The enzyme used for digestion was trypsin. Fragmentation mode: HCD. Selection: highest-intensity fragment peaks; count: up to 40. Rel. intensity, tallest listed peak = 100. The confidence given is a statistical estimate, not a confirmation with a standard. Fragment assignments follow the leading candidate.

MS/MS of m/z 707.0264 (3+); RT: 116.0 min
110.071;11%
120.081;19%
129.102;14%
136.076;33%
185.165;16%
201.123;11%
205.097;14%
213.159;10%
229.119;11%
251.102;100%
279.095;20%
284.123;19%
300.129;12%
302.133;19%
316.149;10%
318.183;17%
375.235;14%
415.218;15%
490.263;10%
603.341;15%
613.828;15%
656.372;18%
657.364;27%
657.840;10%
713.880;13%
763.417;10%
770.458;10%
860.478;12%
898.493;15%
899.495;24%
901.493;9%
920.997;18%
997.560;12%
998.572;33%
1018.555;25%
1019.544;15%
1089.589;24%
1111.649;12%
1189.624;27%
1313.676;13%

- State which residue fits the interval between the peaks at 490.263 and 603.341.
  Subtraction gives 113.078, which matches the residue mass of leucine or isoleucine (L/I) (113.084).

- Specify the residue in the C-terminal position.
  Arginine, R.

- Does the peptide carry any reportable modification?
  No.

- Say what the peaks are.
  110.071,immonium H
136.076,immonium Y
185.165,LV-CO internal
201.123,IS internal
213.159,LV internal
229.119,DL internal
251.102,a2+
279.095,b2+
316.149,SDL internal
375.235,y3+
490.263,y4+
603.341,y5+
613.828,y12++
713.880,y14++
763.417,y15++
860.478,y8+
920.997,y18++
1018.555,y10+
1089.589,y11+
1313.676,y13+

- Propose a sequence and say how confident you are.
  DYSDLVISHAGTGSILDSLR (confident)
Probably mixed in: DSVIVEIPDVGLR (2+), giving b3+ 302.133, b4+ 415.218, y6+ 656.372, y8+ 898.493, y9+ 997.560